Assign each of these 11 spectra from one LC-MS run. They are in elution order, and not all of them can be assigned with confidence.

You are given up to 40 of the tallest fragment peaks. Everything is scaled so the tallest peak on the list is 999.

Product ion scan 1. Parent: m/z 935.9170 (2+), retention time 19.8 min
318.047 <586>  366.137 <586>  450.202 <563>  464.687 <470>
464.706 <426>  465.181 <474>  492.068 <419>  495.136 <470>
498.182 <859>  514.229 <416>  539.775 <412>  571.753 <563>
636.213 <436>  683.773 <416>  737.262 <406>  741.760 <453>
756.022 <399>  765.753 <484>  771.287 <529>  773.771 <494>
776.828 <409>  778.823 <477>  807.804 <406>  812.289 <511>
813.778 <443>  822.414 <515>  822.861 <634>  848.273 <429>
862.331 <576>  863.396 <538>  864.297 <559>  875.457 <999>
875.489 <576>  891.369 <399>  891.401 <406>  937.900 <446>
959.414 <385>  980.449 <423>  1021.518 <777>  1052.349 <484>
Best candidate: no confident match

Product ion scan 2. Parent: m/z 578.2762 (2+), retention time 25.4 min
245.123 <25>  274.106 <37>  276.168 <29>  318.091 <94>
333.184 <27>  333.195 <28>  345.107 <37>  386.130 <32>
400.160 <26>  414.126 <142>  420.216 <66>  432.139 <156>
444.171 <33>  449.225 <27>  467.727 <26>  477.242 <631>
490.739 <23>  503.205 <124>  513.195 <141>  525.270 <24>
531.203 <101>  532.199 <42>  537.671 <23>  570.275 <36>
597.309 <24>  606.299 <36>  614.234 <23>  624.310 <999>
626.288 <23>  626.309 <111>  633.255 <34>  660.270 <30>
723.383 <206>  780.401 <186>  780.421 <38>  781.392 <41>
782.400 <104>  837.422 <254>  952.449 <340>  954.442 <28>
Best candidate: no peptide assigned

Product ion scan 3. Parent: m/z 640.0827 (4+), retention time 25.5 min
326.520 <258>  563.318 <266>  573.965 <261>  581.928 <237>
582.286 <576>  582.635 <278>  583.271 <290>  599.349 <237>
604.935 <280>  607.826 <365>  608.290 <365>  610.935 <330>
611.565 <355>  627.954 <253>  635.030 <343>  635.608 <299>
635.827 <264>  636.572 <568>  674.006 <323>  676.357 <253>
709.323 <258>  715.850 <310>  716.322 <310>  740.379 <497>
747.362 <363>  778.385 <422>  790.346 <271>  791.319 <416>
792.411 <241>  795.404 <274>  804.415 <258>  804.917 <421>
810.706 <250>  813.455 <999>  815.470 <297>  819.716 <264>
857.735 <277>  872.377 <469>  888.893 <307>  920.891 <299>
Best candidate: unknown

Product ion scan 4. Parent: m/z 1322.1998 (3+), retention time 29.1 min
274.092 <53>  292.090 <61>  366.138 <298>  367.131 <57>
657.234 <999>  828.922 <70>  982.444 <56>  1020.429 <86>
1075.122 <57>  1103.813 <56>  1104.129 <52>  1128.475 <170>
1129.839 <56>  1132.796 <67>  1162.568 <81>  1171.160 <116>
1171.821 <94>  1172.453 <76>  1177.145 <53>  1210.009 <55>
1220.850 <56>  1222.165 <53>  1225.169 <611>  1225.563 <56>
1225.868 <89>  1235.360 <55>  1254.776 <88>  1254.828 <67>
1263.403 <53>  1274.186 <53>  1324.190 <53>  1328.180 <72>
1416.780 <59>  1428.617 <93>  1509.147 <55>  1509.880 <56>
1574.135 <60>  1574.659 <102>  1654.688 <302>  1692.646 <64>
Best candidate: unidentified

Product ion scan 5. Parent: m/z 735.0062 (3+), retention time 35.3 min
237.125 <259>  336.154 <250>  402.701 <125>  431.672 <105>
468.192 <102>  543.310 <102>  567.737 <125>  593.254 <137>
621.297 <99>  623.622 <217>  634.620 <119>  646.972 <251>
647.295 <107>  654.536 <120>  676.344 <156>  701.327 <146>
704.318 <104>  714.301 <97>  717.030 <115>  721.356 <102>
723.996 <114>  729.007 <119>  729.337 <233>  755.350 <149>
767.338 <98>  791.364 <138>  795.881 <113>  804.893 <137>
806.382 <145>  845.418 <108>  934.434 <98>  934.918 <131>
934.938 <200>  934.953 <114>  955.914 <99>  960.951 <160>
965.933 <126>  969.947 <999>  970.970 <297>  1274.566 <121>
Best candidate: not identified

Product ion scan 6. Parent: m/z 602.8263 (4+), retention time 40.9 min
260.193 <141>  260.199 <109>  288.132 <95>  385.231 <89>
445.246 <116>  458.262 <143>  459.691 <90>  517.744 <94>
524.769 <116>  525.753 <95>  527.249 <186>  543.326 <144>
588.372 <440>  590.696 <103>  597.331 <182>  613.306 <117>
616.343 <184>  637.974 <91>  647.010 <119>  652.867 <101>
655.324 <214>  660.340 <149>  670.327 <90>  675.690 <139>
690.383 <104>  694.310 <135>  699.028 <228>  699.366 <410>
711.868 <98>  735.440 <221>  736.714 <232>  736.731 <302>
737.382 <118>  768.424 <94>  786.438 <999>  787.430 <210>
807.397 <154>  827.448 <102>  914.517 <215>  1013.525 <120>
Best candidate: SIIASFHNHPSGVFKPSVQDLK
Confidence: probable
Next best: none close
Modifications: none | Formula: C110H170N30O31 | Residues whose order the peaks leave open: S1-I2, A4-P10, S11-F14, P16-D20, L21-K22
Ions assigned: y2 260.199 | PSVQD internal 527.249 | PSGVFK internal 616.343 | y12^2 652.867 | y19^3 699.028 | y19^3 isotope 699.366 | y20^3 736.731 | y7-H2O 768.424 | y7 786.438 | y8 914.517

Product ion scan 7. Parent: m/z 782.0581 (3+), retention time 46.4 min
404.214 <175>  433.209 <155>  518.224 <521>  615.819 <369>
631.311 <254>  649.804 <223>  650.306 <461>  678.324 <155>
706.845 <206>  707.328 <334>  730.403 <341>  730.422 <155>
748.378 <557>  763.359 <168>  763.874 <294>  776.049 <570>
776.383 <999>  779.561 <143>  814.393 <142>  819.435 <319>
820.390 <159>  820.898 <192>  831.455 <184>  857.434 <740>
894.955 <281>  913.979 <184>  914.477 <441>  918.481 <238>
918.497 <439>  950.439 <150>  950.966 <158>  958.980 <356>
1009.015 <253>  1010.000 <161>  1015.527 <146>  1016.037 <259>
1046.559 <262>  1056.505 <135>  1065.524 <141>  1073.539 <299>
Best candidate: not identified

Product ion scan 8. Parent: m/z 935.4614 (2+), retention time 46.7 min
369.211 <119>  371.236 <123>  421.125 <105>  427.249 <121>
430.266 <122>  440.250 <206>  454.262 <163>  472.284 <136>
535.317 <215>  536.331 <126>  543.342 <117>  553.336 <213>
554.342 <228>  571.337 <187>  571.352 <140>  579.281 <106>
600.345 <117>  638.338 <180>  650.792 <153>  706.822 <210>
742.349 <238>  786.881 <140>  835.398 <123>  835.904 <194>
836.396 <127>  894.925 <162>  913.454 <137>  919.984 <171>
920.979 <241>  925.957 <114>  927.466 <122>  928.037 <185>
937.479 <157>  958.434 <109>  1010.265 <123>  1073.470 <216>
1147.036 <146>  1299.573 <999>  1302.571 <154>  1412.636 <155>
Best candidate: TVSVALPEDFC[Carbamidomethyl]NDFKK
Confidence: probable
Next best: none close
Modifications: carbamidomethylation on C11 | Formula: C83H128N20O27S | Residues whose order the peaks leave open: T1-V2, S3-V4, P7-E8, F10-K16
Ions assigned: b4-H2O 369.211 | b5-H2O 440.250 | b6-H2O 553.336 | b6 571.352 | y11^2 706.822 | y12^2 742.349 | y14^2 835.398 | y14^2 isotope 835.904 | y7 958.434 | y8 1073.470 | y10 1299.573 | y11 1412.636

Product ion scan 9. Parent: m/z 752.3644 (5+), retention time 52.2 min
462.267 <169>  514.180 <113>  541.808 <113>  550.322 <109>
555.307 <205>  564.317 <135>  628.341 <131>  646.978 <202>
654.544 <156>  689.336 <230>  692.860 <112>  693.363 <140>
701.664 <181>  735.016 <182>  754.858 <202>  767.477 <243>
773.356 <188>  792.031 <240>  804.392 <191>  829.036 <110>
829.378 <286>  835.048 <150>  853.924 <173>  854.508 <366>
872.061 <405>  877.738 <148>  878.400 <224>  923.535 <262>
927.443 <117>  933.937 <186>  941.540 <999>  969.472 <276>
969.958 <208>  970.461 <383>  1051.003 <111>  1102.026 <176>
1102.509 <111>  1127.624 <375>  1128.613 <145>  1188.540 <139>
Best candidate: no reliable match

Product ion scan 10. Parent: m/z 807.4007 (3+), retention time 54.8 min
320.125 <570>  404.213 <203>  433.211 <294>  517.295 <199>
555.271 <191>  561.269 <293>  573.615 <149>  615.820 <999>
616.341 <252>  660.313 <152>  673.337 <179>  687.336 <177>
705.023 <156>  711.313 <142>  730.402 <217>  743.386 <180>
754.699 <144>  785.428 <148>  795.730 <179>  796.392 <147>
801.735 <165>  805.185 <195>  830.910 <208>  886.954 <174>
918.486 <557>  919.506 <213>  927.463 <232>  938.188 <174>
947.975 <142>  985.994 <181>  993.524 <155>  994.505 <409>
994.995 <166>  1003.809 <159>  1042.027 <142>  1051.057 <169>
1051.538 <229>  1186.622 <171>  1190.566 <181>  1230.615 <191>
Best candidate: unknown

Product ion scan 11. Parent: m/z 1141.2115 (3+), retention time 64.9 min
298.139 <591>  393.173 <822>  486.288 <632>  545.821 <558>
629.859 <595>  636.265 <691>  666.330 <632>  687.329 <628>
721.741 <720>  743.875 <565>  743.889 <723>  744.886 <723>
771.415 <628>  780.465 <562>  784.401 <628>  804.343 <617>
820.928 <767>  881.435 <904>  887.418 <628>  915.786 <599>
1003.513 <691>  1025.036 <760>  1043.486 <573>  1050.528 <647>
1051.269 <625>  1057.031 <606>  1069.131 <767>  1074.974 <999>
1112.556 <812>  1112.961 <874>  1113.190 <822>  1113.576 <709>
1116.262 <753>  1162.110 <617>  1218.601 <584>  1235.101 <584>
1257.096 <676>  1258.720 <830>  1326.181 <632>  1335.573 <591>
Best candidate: not identified

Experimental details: In terms of species, the sample is from Candidatus Lokiarchaeum ossiferum. Mild formaldehyde crosslinking, detergent lysis, anti-Lokiactin or IgG magnetic-bead IP; on-bead LysC/trypsin digestion, C18 StageTips; nanoLC (Aurora C18, 60 min gradient) on timsTOF HT in DDA-PASEF mode; FragPipe label-free quantification. Proteolysis: trypsin. The instrument used was timsTOF HT.